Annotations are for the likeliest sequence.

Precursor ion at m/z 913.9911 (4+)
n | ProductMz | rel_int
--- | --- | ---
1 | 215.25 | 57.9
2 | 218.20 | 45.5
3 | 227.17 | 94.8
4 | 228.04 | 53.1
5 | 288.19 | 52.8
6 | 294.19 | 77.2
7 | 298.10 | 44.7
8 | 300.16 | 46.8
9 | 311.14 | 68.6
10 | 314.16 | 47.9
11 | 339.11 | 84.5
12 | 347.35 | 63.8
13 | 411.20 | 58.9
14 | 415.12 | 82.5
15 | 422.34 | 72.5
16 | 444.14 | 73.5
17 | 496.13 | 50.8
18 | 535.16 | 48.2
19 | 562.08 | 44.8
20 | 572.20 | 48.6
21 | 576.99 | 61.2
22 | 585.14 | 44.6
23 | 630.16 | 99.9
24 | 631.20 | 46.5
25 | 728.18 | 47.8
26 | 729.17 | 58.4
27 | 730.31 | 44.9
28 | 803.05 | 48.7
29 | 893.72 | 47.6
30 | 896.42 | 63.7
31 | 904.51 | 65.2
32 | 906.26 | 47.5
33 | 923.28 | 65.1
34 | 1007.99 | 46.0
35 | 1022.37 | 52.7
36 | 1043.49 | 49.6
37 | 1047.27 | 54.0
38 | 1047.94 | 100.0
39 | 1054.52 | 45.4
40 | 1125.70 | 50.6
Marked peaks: b2 (227.17) | y4 (444.14) | y3 (347.35) | y21^2 (1125.70) | y10 (1043.49) | y5 (572.20) | y7 (728.18) | y17^2 (893.72) | y2 (218.20) | b3 (298.10)
Putative peptide: IIADTPGAIGYLAFSYLTDDKVTALSIDGVKPEAK 0.90
Precursor mass error: +1.8 ppm | Share of listed intensity explained: 24% | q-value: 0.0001 | Protein's organism: Bacillus subtilis | Residues the ladder does not order: D4-F14, S15-T18, D19-L25, S26-D28, G29-V30, A34-K35

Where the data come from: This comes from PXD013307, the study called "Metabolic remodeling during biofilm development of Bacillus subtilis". Biological source: Bacillus subtilis subsp. subtilis NCIB 3610 = ATCC 6051 = DSM 10. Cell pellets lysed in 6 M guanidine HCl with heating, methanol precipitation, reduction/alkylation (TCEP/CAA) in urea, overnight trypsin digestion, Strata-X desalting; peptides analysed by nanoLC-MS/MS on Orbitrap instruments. Conditions of this sample: strain: NCIB 3610; material: pellicle biofilm cells; time: 32 h. The proteins were cleaved with trypsin. Fragmented using HCD. Low-resolution MS/MS; allow 0.5 m/z on fragment masses.